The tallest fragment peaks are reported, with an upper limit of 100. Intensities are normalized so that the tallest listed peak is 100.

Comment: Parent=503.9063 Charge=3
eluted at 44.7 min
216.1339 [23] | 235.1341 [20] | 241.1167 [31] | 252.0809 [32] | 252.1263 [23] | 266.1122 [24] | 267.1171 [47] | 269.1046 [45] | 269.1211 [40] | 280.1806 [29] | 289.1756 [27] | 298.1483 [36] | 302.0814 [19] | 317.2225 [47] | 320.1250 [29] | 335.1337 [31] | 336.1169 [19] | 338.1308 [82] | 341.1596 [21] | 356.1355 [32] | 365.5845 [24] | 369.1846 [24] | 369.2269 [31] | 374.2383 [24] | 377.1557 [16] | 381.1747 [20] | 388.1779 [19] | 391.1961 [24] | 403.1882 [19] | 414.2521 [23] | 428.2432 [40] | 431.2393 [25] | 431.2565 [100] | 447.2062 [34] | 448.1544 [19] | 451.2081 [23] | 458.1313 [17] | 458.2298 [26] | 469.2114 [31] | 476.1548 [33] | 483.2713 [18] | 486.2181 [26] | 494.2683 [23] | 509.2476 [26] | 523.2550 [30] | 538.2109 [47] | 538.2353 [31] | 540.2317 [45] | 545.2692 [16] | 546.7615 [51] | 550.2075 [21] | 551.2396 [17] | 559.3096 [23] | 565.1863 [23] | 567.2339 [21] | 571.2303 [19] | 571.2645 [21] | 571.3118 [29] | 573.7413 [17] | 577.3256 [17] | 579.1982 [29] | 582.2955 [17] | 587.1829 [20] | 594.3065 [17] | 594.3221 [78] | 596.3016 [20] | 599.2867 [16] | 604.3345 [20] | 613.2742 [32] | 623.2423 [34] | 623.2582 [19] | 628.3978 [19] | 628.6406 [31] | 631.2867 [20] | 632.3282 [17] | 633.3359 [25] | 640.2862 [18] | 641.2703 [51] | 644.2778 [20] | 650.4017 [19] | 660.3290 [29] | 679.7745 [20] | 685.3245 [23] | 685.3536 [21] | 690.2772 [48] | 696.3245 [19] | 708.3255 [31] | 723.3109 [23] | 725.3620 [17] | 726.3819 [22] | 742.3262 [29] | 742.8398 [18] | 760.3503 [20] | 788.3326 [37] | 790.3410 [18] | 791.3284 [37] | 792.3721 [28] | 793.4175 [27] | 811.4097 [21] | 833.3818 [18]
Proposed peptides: unidentified
Observed mass: 1508.697 Da

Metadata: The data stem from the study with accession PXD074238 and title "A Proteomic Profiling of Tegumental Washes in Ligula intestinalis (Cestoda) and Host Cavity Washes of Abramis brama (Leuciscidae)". Experimental condition: extract: PBS wash with protease inhibitors. Digestion was done with trypsin. The experiment used timsTOF Pro as its mass spectrometer.